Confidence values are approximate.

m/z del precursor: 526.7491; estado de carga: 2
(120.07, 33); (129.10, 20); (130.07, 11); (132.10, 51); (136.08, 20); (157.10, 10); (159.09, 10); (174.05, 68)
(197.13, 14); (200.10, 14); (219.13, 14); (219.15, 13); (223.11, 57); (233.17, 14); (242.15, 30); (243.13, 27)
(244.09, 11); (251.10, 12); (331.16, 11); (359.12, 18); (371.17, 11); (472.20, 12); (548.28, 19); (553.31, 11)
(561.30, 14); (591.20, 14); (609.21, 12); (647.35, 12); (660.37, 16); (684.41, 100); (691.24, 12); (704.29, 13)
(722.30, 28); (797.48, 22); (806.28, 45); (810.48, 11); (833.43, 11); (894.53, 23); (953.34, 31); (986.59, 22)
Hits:
1. SYDDQLAQI (98%)
Mods: none
Intensity explained: 33%
Bond coverage: 4 of 8
Protein: Mitochondrial assembly of ribosomal large subunit protein 1 (MALSU1, Q96EH3)
Protein's organism: Homo sapiens
Measured neutral mass: 1051.484 Da
Stretches of unproven order: S1-Y2, D3-Q5, A7-Q8
Peak annotations: 132.10 -> y1, 136.08 -> imm Y, 223.11 -> a2, 242.15 -> y2-H2O, 243.13 -> y2-NH3, 251.10 -> b2, 359.12 -> internal DDQ, 472.20 -> internal DDQL, 591.20 -> b5-H2O, 609.21 -> b5, 704.29 -> b6-H2O, 722.30 -> b6

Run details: The sample originates from Homo sapiens. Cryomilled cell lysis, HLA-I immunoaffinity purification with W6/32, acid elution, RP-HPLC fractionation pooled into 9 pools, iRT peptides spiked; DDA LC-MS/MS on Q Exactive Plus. Experimental condition: strain: C1R.B*07:02; material: B-lymphoblastoid cells; genotype: transfected with HLA-B*07:02; treatment: uninfected; extract: HLA class I peptides immunopurified with W6/32 antibody; fraction: pool 6. The peptides were not produced by a protease digestion step.